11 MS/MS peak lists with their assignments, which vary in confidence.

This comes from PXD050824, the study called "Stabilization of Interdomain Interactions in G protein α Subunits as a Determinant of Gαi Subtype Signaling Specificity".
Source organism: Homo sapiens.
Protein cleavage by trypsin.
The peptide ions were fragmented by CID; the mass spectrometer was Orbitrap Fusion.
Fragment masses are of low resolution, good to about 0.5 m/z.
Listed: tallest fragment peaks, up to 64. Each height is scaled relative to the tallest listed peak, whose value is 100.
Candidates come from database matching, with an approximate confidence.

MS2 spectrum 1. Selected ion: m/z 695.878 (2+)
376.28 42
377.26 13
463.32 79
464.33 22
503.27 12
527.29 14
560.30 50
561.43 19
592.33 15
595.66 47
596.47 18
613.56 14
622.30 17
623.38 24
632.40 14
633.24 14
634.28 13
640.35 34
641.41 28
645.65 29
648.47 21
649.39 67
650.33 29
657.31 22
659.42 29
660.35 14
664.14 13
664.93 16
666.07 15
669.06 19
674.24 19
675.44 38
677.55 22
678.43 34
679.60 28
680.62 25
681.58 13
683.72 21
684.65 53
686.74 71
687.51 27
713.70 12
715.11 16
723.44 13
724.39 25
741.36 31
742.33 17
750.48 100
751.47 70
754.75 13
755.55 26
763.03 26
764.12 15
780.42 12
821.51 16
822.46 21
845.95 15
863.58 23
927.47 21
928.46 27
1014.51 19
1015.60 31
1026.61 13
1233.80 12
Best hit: unidentified

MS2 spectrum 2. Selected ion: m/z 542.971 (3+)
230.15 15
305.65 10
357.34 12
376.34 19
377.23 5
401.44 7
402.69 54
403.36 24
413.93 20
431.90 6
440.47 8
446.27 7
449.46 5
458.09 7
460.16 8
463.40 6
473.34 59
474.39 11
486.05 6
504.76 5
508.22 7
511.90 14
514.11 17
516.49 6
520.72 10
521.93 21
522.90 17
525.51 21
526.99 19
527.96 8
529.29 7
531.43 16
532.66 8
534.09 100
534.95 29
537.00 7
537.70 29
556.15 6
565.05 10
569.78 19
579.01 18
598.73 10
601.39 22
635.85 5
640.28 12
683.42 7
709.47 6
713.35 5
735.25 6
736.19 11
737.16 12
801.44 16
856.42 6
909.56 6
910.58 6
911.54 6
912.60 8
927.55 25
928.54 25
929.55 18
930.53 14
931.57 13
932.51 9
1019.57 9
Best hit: [+229.1629]-EYHAAPQPQK[+229.1629]
Certainty: weak, 50%
Ions assigned: 376.34 (y1) | 377.23 (y1 isotope) | 401.44 (b5^2+) | 413.93 (y5^2+) | 449.46 (y6^2+) | 514.11 (b7^2+) | 601.39 (y3) | 801.44 (b5)

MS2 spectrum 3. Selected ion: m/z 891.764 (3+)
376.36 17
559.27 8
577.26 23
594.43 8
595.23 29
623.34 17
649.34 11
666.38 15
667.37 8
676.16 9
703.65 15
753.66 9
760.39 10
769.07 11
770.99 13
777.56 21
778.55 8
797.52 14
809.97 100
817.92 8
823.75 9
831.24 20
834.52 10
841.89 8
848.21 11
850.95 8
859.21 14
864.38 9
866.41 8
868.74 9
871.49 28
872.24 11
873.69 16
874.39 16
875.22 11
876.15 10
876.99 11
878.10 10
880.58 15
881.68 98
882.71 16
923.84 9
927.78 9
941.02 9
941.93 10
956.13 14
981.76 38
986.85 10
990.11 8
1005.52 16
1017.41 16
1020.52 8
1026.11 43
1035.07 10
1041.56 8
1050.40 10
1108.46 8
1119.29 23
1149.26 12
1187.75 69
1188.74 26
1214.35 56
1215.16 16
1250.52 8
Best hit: no confident match

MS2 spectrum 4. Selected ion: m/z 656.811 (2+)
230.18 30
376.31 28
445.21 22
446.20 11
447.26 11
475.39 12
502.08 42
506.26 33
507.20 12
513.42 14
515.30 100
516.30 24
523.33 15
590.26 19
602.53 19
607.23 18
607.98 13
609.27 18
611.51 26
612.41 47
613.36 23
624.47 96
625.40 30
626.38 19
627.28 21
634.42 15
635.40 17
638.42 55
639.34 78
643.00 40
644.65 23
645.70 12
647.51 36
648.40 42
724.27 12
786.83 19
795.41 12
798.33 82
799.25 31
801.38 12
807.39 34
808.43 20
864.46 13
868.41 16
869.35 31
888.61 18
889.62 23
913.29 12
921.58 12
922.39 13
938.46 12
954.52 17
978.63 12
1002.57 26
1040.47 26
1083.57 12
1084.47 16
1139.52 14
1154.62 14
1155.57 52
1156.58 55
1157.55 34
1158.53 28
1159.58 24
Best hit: [+229.1629]-GLDYEGGGC[+57.0215]R
Certainty: strong, 95%
Protein match: Multifunctional procollagen lysine hydroxylase and glycosyltransferase LH3 (PLOD3, O60568); Location: 683-692; Species: Homo sapiens
Ions assigned: 506.26 (y5) | 507.20 (y5 isotope) | 515.30 (b3) | 516.30 (b3 isotope) | 635.40 (y6) | 647.51 (prec-H2O^2+) | 798.33 (y7) | 799.25 (y7 isotope) | 807.39 (b5) | 808.43 (b5 isotope) | 864.46 (b6) | 913.29 (y8) | 921.58 (b7) | 978.63 (b8)

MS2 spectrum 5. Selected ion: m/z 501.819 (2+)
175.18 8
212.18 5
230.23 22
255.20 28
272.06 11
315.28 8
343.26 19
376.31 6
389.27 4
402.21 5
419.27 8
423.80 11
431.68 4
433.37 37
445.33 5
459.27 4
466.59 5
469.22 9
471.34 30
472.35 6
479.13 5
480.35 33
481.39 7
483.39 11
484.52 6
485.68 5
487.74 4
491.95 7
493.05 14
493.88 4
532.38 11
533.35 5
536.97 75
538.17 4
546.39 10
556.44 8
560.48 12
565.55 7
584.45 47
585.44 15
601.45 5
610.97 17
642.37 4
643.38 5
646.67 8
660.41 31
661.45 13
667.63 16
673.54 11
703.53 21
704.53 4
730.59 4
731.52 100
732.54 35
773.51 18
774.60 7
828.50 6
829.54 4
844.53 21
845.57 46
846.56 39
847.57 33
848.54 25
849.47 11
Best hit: not identified

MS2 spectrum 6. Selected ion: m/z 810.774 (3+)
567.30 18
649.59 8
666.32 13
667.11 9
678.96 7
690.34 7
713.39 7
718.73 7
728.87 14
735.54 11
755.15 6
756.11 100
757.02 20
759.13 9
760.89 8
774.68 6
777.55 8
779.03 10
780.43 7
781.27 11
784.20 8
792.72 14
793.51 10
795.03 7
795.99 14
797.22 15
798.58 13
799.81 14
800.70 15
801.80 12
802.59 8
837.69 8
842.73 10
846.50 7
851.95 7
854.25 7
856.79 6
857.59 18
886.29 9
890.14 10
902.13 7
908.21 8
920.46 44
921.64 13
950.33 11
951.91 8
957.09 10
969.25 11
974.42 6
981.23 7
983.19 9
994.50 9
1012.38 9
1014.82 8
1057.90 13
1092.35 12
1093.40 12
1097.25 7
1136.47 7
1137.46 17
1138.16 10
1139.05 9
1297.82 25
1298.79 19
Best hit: no confident match

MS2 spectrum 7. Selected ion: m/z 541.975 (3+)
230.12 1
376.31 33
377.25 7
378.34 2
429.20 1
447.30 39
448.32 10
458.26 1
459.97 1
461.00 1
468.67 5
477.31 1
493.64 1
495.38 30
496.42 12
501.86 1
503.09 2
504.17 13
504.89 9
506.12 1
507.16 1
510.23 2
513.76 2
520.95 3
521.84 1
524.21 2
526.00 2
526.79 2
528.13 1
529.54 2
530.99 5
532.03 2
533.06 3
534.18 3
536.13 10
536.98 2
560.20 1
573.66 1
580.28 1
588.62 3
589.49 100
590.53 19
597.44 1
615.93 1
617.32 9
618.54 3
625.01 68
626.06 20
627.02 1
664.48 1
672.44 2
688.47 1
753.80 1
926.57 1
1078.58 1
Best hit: unknown

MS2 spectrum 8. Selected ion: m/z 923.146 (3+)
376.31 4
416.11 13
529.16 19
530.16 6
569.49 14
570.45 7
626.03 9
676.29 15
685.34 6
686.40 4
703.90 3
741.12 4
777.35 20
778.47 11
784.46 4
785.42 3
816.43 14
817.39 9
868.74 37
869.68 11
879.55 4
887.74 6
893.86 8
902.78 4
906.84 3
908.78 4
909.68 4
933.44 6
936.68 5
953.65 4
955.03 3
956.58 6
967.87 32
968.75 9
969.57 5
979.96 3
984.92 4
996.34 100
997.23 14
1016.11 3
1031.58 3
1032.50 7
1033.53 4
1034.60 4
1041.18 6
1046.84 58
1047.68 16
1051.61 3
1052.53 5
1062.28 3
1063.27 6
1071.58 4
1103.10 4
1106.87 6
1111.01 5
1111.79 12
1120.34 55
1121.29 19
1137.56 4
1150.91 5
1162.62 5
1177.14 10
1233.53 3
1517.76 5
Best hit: unidentified

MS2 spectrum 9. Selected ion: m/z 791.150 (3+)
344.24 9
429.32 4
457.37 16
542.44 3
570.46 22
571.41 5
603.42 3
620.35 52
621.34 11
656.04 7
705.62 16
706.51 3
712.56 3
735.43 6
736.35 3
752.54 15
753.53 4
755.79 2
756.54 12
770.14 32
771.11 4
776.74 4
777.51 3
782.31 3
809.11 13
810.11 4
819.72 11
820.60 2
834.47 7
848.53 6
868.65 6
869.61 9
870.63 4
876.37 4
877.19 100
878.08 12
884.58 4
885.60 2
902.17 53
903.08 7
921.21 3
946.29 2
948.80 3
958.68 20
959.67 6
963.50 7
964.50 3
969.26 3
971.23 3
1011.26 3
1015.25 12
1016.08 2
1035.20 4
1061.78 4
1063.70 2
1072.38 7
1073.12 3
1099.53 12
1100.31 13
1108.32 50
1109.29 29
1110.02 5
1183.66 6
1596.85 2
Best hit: none found

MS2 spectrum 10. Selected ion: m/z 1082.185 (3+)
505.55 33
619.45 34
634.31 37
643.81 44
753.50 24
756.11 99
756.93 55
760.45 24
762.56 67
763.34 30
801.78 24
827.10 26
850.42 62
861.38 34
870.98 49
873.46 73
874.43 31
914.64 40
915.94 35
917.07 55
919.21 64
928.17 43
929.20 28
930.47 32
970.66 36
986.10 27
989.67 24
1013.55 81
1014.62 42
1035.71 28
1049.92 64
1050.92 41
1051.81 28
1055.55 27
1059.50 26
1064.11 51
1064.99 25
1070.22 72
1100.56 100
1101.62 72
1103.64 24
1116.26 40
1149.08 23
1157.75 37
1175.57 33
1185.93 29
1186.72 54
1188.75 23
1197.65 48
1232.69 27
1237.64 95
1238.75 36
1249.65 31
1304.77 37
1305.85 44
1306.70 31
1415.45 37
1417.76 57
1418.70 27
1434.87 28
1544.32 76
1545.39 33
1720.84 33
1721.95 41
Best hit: unidentified

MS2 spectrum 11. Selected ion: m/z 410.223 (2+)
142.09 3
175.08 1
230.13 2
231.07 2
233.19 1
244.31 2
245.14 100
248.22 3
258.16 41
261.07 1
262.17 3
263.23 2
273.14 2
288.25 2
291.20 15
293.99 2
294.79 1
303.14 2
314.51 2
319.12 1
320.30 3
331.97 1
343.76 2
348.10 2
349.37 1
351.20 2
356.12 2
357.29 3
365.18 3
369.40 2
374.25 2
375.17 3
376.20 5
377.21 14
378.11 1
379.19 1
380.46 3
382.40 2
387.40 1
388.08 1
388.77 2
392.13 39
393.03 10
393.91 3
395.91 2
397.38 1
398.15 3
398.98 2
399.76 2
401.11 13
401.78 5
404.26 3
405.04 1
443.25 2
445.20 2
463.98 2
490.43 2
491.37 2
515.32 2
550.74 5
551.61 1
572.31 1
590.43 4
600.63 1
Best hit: none found